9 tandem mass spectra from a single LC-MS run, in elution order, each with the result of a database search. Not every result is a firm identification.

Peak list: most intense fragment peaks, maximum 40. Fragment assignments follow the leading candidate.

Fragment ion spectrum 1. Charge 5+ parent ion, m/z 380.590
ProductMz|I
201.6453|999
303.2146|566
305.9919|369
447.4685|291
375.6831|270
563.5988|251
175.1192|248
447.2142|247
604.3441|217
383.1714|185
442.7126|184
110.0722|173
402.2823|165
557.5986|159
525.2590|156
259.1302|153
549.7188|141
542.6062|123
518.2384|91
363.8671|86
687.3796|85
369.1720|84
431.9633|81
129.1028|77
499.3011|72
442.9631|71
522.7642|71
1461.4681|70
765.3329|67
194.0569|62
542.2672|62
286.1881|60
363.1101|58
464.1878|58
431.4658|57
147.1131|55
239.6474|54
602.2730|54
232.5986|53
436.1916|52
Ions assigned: 110.0722 Imm-H | 175.1192 y1 | 201.6453 y3++ | 286.1881 y2-NH3 | 303.2146 y2 | 402.2823 y3 | 464.1878 internal-PDGGH | 499.3011 y4-H2O | 525.2590 y14+++ | 563.5988 y15+++ | 604.3441 y5 | 687.3796 y6-CH4SO
Top candidate: LPDGGHLTHGYM(ox)SDVKR
Certainty: strong, 90%
Calculated monoisotopic mass: 1897.9105 Da | Backbone bonds with an ion: 6 of 16

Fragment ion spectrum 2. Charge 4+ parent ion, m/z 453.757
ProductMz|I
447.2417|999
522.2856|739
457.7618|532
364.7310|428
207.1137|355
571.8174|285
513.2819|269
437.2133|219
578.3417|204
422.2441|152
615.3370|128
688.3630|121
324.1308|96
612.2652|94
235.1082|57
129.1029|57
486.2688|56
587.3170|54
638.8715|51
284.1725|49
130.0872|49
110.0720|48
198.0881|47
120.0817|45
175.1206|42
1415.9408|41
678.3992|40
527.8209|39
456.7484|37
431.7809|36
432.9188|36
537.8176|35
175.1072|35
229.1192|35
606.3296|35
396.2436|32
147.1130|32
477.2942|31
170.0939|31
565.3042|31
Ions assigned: 175.1206 y1 | 229.1192 internal-VE | 364.7310 y6++ | 422.2441 y7++ | 457.7618 y8++ | 486.2688 internal-LRQ(deam)S | 513.2819 y9-H2O++ | 522.2856 y9++ | 571.8174 y10++ | 606.3296 y11-H2O++ | 615.3370 y11++
Top candidate: LALRQ(deam)SVEADINGLRR
Certainty: moderate, 80%
Not ruled out: LALRQSVEADINGLRR isolated at M+1 (very weak, 10%)

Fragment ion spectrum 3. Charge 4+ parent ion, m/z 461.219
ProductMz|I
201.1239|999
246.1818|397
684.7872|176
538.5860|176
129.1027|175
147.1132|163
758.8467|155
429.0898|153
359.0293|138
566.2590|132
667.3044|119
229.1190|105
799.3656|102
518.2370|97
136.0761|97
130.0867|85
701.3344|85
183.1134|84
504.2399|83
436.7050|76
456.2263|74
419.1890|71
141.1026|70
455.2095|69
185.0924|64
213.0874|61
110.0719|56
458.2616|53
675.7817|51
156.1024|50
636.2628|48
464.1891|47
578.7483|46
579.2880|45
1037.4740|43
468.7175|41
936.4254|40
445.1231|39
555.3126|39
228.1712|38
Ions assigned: 110.0719 Imm-H | 129.1027 y1-H2O | 130.0867 y1-NH3 | 136.0761 Imm-Y | 147.1132 y1 | 185.0924 internal-PD-CO | 201.1239 a2 | 213.0874 internal-PD | 228.1712 y2-H2O | 229.1190 b2 | 246.1818 y2 | 464.1891 internal-PDGGH | 468.7175 y8++ | 538.5860 y15+++ | 579.2880 y5 | 701.3344 y13++ | 758.8467 y14++ | 799.3656 y7 | 936.4254 y8 | 1037.4740 y9
Top candidate: DLPDGGHLTHGYMSDVK
Certainty: very strong, 99%
Calculated monoisotopic mass: 1840.8414 Da | Backbone bonds with an ion: 9 of 16

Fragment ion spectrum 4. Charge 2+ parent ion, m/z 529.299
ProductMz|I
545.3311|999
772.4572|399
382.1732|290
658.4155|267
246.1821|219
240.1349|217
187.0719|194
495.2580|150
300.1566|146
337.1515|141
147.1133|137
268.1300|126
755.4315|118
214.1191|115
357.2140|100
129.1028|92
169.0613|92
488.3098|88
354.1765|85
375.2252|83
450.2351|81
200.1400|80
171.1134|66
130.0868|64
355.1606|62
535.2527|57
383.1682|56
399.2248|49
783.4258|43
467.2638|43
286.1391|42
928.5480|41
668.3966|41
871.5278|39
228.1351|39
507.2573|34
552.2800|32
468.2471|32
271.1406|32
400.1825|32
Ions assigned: 129.1028 y1-H2O | 130.0868 y1-NH3 | 147.1133 y1 | 169.0613 b2-H2O | 171.1134 internal-IG | 187.0719 b2 | 200.1400 internal-NI-CO | 214.1191 internal-VN | 228.1351 internal-NI | 246.1821 y2 | 268.1300 b3-H2O | 271.1406 internal-GVN | 286.1391 b3 | 300.1566 internal-GLE | 357.2140 y3-H2O | 375.2252 y3 | 382.1732 b4-H2O | 399.2248 internal-GLEV | 400.1825 b4 | 488.3098 y4 | 495.2580 b5-H2O | 545.3311 y5 | 552.2800 b6-H2O | 658.4155 y6 | 755.4315 y7-NH3 | 772.4572 y7 | 871.5278 y8 | 928.5480 y9
Top candidate: EGVNIGLEVK
Certainty: very strong, 99%
Calculated monoisotopic mass: 1056.5815 Da | Backbone bonds with an ion: 9 of 9

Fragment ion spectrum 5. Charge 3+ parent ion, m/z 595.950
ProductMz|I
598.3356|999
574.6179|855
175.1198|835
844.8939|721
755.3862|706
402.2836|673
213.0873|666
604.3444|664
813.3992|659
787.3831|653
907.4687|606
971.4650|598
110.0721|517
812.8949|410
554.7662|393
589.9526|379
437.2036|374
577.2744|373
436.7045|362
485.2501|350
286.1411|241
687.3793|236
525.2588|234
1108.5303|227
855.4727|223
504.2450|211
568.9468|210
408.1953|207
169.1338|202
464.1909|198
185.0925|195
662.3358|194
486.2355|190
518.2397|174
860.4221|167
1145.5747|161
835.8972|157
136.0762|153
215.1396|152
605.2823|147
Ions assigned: 110.0721 Imm-H | 136.0762 Imm-Y | 175.1198 y1 | 185.0925 a2 | 213.0873 b2 | 215.1396 internal-LT | 402.2836 y3 | 408.1953 b8++ | 436.7045 b9++ | 437.2036 b9++ 13C | 464.1909 b5 | 486.2355 y8++ | 518.2397 b10++ | 525.2588 y14+++ | 554.7662 y9++ | 574.6179 precursor-CH4SO+++ | 577.2744 b6 | 589.9526 precursor-H2O+++ | 604.3444 y5 | 687.3793 y6-CH4SO | 755.3862 y14-CH4SO++ | 787.3831 y14++ | 812.8949 y15-CH4SO++ | 813.3992 y15-CH4SO++ 13C | 835.8972 y15-H2O++ | 844.8939 y15++ | 907.4687 y8-CH4SO | 971.4650 y8 | 1108.5303 y9 | 1145.5747 y10-CH4SO
Top candidate: PDGGHLTHGYM(ox)SDVKR
Certainty: very strong, 99%
Calculated monoisotopic mass: 1784.8264 Da | Backbone bonds with an ion: 11 of 15

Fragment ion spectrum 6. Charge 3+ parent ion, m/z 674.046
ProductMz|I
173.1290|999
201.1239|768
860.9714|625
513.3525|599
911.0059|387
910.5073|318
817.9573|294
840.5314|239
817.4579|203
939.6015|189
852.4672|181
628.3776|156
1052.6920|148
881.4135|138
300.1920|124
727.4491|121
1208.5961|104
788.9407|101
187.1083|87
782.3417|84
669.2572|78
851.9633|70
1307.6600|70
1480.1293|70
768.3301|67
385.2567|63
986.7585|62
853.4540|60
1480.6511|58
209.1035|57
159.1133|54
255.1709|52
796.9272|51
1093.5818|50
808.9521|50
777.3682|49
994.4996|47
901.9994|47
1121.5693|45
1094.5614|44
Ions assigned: 159.1133 internal-VS-CO | 173.1290 a2 | 187.1083 internal-VS | 201.1239 b2 | 300.1920 b3 | 513.3525 y4 | 628.3776 y5 | 727.4491 y6 | 788.9407 y14++ | 817.4579 y15++ | 817.9573 y15++ 13C | 840.5314 y7 | 851.9633 y16-H2O++ | 852.4672 y16-NH3++ | 860.9714 y16++ | 901.9994 y17-NH3++ | 910.5073 y17++ | 911.0059 y17++ 13C | 939.6015 y8 | 1052.6920 y9
Top candidate: SLVSGGTDNHLVLVDLRPK
Certainty: very strong, 99%
Calculated monoisotopic mass: 2019.1113 Da | Backbone bonds with an ion: 10 of 18

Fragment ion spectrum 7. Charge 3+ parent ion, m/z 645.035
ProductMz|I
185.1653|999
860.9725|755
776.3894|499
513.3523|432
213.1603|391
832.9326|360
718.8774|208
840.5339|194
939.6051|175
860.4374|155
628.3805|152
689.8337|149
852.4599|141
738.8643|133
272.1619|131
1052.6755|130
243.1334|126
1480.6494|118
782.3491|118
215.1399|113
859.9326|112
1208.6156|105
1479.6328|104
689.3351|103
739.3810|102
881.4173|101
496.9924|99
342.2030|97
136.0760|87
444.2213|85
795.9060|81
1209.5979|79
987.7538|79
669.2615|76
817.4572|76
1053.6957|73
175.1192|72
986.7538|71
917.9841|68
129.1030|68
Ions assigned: 129.1030 y1-H2O | 185.1653 a2 | 213.1603 b2 | 513.3523 y4 | 628.3805 y5 | 817.4572 y15++ | 840.5339 y7 | 852.4599 y16-NH3++ | 860.9725 y16++ | 881.4173 b9 | 939.6051 y8
Top candidate: LVSGGTDNHLVLVDLRPK
Certainty: strong, 90%
Calculated monoisotopic mass: 1932.0793 Da | Backbone bonds with an ion: 7 of 17

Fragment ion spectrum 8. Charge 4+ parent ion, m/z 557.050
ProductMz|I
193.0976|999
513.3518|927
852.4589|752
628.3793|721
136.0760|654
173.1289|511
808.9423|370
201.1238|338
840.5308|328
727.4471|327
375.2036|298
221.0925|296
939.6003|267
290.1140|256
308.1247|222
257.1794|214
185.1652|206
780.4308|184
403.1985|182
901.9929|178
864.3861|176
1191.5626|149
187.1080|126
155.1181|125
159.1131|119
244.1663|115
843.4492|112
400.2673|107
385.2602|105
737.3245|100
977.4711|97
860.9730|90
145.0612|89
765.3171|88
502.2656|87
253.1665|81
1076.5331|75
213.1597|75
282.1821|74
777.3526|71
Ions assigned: 136.0760 Imm-Y | 145.0612 internal-SG | 159.1131 internal-VS-CO | 173.1289 internal-SL-CO | 185.1652 internal-LV-CO | 187.1080 internal-VS | 201.1238 internal-SL | 213.1597 internal-LV | 244.1663 y2 | 257.1794 y4++ | 400.2673 y3 | 513.3518 y4 | 628.3793 y5 | 727.4471 y6 | 780.4308 y14-NH3++ | 808.9423 y15-NH3++ | 840.5308 y7 | 852.4589 y16-NH3++ | 860.9730 y16++ | 901.9929 y17-NH3++ | 939.6003 y8
Top candidate: (ac)-YSLVSGGTDNHLVLVDLRPK
Certainty: strong, 90%
Calculated monoisotopic mass: 2224.1852 Da | Backbone bonds with an ion: 8 of 19

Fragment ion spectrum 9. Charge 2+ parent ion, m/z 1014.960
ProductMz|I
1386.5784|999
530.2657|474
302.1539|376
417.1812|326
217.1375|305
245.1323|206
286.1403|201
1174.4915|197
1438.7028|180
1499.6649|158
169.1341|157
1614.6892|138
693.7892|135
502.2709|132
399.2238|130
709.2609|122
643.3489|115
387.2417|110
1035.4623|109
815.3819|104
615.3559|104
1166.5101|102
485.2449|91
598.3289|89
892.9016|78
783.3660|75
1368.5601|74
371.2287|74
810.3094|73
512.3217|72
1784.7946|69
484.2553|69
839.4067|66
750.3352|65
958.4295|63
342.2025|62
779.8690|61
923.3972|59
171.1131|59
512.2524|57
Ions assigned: 171.1131 internal-GL | 217.1375 a2 | 245.1323 b2 | 286.1403 internal-GLD | 302.1539 b3 | 342.2025 internal-LDL | 399.2238 internal-GLDL | 417.1812 internal-MGLD | 502.2709 a5 | 512.2524 b5-H2O | 530.2657 b5 | 615.3559 a6 | 643.3489 b6 | 693.7892 y13++ | 709.2609 y6 | 750.3352 y14++ | 810.3094 y7 | 839.4067 b16++ | 892.9016 y17++ | 923.3972 y8 | 958.4295 y18++ | 1174.4915 y11 | 1368.5601 y13-H2O | 1386.5784 y13 | 1499.6649 y14 | 1614.6892 y15 | 1784.7946 y17
Top candidate: IMGLDLPDGGHLTHGYMSD
Certainty: very strong, 99%
Calculated monoisotopic mass: 2027.9081 Da | Backbone bonds with an ion: 11 of 18

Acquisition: Sample organism: Homo sapiens. Note that fragmentation was by HCD.